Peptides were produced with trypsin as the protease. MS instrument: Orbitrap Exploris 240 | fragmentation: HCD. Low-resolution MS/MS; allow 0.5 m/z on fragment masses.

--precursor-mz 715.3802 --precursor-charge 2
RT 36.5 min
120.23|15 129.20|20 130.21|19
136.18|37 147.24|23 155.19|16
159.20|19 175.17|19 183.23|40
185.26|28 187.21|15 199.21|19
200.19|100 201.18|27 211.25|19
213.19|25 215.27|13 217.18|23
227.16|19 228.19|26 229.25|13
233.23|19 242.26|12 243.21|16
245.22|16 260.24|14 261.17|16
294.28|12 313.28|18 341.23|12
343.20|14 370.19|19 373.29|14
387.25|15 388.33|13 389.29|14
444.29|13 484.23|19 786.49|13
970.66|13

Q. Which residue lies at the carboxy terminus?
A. Lysine [K].

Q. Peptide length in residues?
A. The peptide is 12 residues long.

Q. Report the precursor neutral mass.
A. From (m/z − 1.00728) × 2 we get 1428.746 Da.

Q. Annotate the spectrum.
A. y1-H2O = 129.20 | y1 = 147.24 | a2 = 200.19 | b2-NH3 = 211.25 | b2 = 228.19 | y2-H2O = 242.26 | y2-NH3 = 243.21 | y2 = 260.24 | b3 = 343.20 | y3 = 373.29 | b4 = 444.29 | y4-H2O = 484.23

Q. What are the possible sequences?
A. {"NLDTNIQEELLK": "99%"}